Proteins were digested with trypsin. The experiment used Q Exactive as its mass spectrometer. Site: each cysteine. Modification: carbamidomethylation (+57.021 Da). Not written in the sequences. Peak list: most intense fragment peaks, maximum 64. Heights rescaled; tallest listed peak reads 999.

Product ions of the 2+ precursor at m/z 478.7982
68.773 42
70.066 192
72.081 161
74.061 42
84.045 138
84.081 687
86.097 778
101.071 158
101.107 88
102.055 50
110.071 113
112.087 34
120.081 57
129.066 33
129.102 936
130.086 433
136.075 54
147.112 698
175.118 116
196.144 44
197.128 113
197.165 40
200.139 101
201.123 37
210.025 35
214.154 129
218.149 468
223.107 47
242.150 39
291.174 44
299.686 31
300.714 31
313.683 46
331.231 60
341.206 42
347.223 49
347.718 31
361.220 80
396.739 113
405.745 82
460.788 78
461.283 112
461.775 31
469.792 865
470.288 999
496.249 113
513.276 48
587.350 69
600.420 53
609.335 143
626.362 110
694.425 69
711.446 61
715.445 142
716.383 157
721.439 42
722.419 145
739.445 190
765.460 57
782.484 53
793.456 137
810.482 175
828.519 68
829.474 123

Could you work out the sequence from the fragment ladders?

Since the precursor at m/z 478.7982 has charge 2+, its neutral mass is 955.582 Da.

The y ions, taken from the C-terminus, build up from water plus a proton (19.018):
y1 147.112: +128.094 = K
y2 218.149: +71.037 = A
y3 331.231: +113.082 = L/I
y5 600.420: +269.189 = a mass that would fit L/I + R
y6 715.445: +115.025 = D
y7 828.519: +113.074 = L/I
Last y ion to MH+: 128.07 = Q

From the N-terminus, the b series, with one proton (1.007) as its origin:
b2 242.150: +241.143 = a mass that would fit L/I + Q
b4 513.276: +271.126 = a mass that would fit D + R
b5 626.362: +113.086 = L/I
b6 739.445: +113.083 = L/I
b7 810.482: +71.037 = A
Whole peptide (MH+, less water) minus the last b ion: 128.10 = K

Given the precursor mass, the b ion at 513.276 and the y ion at 600.420 break bonds that are 156.10 apart: R

The peptide comes out as QLDRIIAK, calculated mass 955.581 Da. The ladders do not distinguish L from I.

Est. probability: 0.99
Peak assignments:
- imm Q-NH3, 84.045
- imm K-NH3, 84.081
- imm L/I, 86.097
- a1, 101.071
- imm K, 101.107
- imm R-NH3, 112.087
- y1-H2O, 129.102
- y1-NH3, 130.086
- y1, 147.112
- y2-H2O, 200.139
- y2-NH3, 201.123
- a2, 214.154
- y2, 218.149
- b2, 242.150
- y5++, 300.714
- b5++, 313.683
- y3, 331.231
- b6-H2O++, 361.220
- b7-H2O++, 396.739
- b7++, 405.745
- p-H2O++, 469.792
- p-NH3++, 470.288
- b4-NH3, 496.249
- b4, 513.276
- y5, 600.420
- b5-NH3, 609.335
- b5, 626.362
- a6, 711.446
- y6, 715.445
- b6-H2O, 721.439
- b6-NH3, 722.419
- b6, 739.445
- a7, 782.484
- b7-NH3, 793.456
- b7, 810.482
- y7, 828.519